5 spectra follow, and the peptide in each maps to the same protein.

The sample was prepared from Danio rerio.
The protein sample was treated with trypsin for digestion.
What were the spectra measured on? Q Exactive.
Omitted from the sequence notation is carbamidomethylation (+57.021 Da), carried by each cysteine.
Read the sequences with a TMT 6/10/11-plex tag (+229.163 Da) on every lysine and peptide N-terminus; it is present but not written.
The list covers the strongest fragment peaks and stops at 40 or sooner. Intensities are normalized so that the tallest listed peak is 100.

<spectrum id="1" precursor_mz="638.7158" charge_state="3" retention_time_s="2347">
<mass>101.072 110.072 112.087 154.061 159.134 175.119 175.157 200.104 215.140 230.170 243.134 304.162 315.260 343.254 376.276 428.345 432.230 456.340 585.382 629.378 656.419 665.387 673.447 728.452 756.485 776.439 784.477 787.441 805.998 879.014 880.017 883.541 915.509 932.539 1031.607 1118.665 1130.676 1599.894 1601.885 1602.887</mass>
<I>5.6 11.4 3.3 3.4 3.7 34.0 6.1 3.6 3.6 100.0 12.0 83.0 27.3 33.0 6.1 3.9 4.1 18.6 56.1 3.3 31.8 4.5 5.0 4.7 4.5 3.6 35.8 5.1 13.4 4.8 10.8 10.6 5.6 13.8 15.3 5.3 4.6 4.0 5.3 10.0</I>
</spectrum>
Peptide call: ILEAQVVGVKDER, secure, 99%
Peaks accounted for: 101.072 -> imm. Q, 112.087 -> imm. R-NH3, 175.119 -> y1, 200.104 -> internal AQ, 215.140 -> internal LE-CO, 230.170 -> tag ion, 243.134 -> internal LE, 304.162 -> y2, 315.260 -> a1, 343.254 -> b1, 428.345 -> a2, 456.340 -> b2, 585.382 -> b3, 629.378 -> internal GVKD, 656.419 -> b4, 665.387 -> y10 2+, 756.485 -> a5, 784.477 -> b5, 805.998 -> b11 2+, 883.541 -> b6, 915.509 -> y6-NH3, 932.539 -> y6, 1031.607 -> y7, 1130.676 -> y8

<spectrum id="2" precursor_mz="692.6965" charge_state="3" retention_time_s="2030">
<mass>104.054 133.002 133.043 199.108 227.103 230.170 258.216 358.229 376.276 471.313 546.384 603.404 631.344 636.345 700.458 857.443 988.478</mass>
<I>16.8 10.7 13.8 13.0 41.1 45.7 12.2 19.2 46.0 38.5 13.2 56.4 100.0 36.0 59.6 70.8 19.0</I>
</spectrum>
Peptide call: QLCPEMETASPGGIK, secure, 99%
Peaks accounted for: 104.054 -> imm. M, 133.043 -> imm. C(cam), 199.108 -> internal PE-CO, 227.103 -> internal PE, 230.170 -> tag ion, 358.229 -> b1, 376.276 -> y1, 471.313 -> b2, 546.384 -> y3, 603.404 -> y4, 631.344 -> b3, 700.458 -> y5, 857.443 -> b5, 988.478 -> b6

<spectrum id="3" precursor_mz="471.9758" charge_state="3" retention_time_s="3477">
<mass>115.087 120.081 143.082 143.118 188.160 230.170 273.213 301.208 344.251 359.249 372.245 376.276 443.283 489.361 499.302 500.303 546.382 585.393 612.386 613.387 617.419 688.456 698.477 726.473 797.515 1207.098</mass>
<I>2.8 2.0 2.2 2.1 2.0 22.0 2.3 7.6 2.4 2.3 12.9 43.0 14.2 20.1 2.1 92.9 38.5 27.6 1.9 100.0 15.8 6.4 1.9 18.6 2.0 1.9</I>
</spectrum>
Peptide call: AAAGLLAAGLK, secure, 99%
Peaks accounted for: 115.087 -> internal AA-CO, 143.082 -> internal AA, 230.170 -> tag ion, 273.213 -> a1, 301.208 -> b1, 344.251 -> a2, 359.249 -> y1-NH3, 372.245 -> b2, 376.276 -> y1, 443.283 -> b3, 489.361 -> y2, 500.303 -> b4, 546.382 -> y3, 585.393 -> a5, 613.387 -> b5, 617.419 -> y4, 688.456 -> y5, 698.477 -> a6, 726.473 -> b6, 797.515 -> b7

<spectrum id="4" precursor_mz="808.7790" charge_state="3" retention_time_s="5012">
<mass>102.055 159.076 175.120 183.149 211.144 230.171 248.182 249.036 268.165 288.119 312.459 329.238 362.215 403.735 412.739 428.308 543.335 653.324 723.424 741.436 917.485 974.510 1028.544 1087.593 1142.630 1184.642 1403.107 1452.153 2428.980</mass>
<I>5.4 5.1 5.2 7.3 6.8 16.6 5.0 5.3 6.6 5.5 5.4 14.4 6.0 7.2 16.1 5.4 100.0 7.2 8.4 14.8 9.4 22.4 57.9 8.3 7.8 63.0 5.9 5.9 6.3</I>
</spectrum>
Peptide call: VVDPTTGEIVPLGAQGELMIR, secure, 99%
Peaks accounted for: 102.055 -> imm. E, 159.076 -> internal TG, 175.120 -> y1, 183.149 -> internal PL-CO, 211.144 -> internal PL, 230.171 -> tag ion, 268.165 -> internal PLG, 288.119 -> internal TGE, 329.238 -> b1, 428.308 -> b2, 543.335 -> b3, 723.424 -> b5-H2O, 741.436 -> b5, 917.485 -> y8, 974.510 -> y9, 1028.544 -> b8, 1087.593 -> y10, 1184.642 -> y11

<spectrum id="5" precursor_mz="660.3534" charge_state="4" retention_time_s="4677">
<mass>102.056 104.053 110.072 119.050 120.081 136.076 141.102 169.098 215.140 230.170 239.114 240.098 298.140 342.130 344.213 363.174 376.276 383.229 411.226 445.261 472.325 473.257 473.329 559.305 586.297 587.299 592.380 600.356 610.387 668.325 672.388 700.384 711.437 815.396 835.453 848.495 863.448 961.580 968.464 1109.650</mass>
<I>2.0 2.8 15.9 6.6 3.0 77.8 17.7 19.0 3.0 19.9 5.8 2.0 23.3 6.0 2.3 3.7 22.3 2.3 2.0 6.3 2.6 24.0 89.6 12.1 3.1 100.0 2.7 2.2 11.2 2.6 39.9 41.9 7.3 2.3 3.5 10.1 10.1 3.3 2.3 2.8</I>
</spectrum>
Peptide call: GGENIYPAEIEQFLHTHPK, secure, 99%
Peaks accounted for: 102.056 -> imm. E, 110.072 -> imm. H, 120.081 -> imm. F, 136.076 -> imm. Y, 141.102 -> internal PA-CO, 169.098 -> internal PA, 230.170 -> tag ion, 239.114 -> internal HT, 298.140 -> internal PAE, 344.213 -> b2, 376.276 -> y1, 411.226 -> internal PAEI, 445.261 -> a3, 473.257 -> b3, 473.329 -> y2, 559.305 -> a4, 587.299 -> b4, 592.380 -> y3-H2O, 610.387 -> y3, 668.325 -> internal PAEIEQ, 672.388 -> a5, 700.384 -> b5, 711.437 -> y4, 835.453 -> a6, 848.495 -> y5, 863.448 -> b6, 961.580 -> y6

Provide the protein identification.
Medium-chain acyl-CoA ligase ACSF2, mitochondrial (acsf2, Q0P4F7).

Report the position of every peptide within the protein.
AAAGLLAAGLK (106-116), QLCPEMETASPGGIK (186-200), VVDPTTGEIVPLGAQGELMIR (435-455), GGENIYPAEIEQFLHTHPK (507-525), ILEAQVVGVKDER (526-538).

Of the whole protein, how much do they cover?
They account for 79 of the protein's 606 residues (13%).